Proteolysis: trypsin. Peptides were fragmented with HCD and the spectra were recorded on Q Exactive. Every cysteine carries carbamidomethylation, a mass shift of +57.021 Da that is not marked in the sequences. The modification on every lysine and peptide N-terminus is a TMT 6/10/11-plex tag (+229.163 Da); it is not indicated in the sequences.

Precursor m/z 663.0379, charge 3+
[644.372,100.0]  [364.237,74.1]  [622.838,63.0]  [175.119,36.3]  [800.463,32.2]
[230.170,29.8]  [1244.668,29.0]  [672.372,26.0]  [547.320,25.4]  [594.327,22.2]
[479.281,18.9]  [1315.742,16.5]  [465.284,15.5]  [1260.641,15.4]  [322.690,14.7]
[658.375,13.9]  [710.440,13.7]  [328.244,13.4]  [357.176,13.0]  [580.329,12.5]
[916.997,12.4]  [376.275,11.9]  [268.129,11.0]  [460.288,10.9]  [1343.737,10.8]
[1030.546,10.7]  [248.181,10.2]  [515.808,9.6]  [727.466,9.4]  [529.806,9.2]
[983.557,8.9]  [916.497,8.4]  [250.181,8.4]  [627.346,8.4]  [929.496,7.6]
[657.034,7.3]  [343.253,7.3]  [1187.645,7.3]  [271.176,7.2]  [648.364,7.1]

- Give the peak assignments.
  175.12: y_1 +R; 460.29: y_4 +TAI; 547.32: y_5 +S; 644.37: y_6 +P; 322.69: y_6++; 800.46: y_8 +GV; 929.50: y_9 +E; 1030.55: y_10 +T; 1260.64: y_12 +TE; 343.25: b_1 +I; 250.18: b_2++ +R; 727.47: b_4 +LD; 364.24: b_4++; 479.28: b_6++ +TE; 529.81: b_7++ +T; 1187.65: b_8 +E; 594.33: b_8++; 1244.67: b_9 +G; 622.84: b_9++; 1343.74: b_10 +V; 672.37: b_10++; 271.18: y_2-NH3; 627.35: y_6-NH3; 710.44: b_4-NH3; 1315.74: a_10; 657.03: precursor-H2O+++; 357.18: int(PSTA); 230.17: whole tag

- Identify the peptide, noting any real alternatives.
  1) IRLDTETEGVPSTAIR: firm

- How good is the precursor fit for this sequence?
  By calculation the m/z is 663.0389, which means an error of -1.5 ppm.

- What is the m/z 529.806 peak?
  The ion at m/z 529.806 is b_7++, corresponding to the first 7 residues (IRLDTET), charge 2+.